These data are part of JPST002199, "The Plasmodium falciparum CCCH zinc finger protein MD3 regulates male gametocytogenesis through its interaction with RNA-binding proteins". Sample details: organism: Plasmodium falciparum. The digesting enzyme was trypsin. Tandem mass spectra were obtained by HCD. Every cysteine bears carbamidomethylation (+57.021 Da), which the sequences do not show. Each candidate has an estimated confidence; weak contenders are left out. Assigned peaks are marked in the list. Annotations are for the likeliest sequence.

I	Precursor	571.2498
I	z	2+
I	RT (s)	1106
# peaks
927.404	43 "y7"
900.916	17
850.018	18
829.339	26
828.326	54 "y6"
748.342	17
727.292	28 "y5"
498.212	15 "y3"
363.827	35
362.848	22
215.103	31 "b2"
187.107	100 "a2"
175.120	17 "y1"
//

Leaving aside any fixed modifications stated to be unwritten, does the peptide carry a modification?
None to report.

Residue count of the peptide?
Length: 9 residues.

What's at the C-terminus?
Arginine, i.e. R.

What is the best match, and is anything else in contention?
DVVTNDCYR (confidence 0.99)

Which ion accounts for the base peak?
m/z 187.107 represents a2, namely the first 2 residues (DV), charge 1+, minus CO.

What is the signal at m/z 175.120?
Ion: y1. m/z: 175.120. Corresponds to the last residue (R), charge 1+.